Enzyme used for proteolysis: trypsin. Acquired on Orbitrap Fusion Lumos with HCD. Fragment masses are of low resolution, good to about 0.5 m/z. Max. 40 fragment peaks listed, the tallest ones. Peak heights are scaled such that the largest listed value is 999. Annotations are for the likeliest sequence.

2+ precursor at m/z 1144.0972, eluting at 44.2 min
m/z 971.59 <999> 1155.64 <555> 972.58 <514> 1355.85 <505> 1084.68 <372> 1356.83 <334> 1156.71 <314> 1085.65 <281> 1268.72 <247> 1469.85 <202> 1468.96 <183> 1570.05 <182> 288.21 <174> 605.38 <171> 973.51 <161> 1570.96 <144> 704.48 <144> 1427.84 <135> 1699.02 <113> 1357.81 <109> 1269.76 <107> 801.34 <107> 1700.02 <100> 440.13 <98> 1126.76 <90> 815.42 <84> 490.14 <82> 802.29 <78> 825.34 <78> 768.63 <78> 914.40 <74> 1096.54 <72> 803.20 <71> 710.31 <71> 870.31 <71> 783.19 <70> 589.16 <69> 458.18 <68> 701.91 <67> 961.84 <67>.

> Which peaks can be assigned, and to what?
288.21 y2 | 440.13 b5-H2O | 458.18 b5 | 589.16 b6 | 605.38 y5 | 704.48 y6 | 801.34 b8-H2O | 914.40 b9-H2O | 971.59 y9 | 972.58 y9 13C | 1084.68 y10 | 1085.65 y10 13C | 1155.64 y11 | 1156.71 y11 13C | 1268.72 y12 | 1269.76 y12 13C | 1355.85 y13 | 1356.83 y13 13C | 1468.96 y14 | 1469.85 y14 13C | 1570.05 y15 | 1570.96 y15 13C | 1699.02 y16 | 1700.02 y16 13C

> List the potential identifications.
EVDGGMETLSLALPAVVTTDLR, probability 0.99